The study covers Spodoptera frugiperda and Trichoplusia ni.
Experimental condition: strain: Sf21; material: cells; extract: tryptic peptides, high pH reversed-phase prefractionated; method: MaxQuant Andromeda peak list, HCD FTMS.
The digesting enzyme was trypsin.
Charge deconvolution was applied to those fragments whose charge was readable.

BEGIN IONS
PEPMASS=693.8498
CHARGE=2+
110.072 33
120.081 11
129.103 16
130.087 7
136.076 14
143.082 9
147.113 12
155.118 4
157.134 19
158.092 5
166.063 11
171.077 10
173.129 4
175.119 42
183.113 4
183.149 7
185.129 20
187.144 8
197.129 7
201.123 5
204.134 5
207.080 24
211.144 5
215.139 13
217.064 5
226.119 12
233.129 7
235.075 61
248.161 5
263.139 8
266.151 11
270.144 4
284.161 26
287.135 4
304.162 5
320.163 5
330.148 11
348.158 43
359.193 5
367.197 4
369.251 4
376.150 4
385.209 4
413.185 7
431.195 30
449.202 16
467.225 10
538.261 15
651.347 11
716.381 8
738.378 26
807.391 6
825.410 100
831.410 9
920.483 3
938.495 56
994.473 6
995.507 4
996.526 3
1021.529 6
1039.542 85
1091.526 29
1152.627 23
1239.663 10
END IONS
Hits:
  M[+15.9949]SLTISSLAYER (prob. 99%)
Modifications: oxidation on M1
Molecular formula: C59H99N15O21S
Monoisotopic mass: 1385.6861 Da
Share of listed intensity explained: 74%
Bond coverage: 11 of 11
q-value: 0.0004
Measured neutral mass: 1385.685 Da
Residues whose order the peaks leave open: none
Peaks accounted for: 825.410 (y7), 1039.542 (y9), 235.075 (b2), 938.495 (y8), 348.158 (b3), 175.119 (y1), 431.195 (b4-H2O), 738.378 (y6), 284.161 (b3-CH4SO), 207.080 (a2), 1152.627 (y10), 185.129 (int LA), 157.134 (int LA-CO), 449.202 (b4), 538.261 (y4), 136.076 (imm. Y), 215.139 (int LT), 330.148 (b3-H2O), 651.347 (y5), 171.077 (b2-CH4SO), 467.225 (y3), 1239.663 (y11), 187.144 (int LT-CO), 197.129 (int LT-H2O), 1021.529 (y9-H2O), 304.162 (y2), 217.064 (b2-H2O), 201.123 (int SL), 359.193 (int SSLA), 320.163 (a3), 158.092 (y1-NH3), 287.135 (y2-NH3), 385.209 (b4-CH4SO), 173.129 (int SL-CO), 183.113 (int SL-H2O), 920.483 (b9)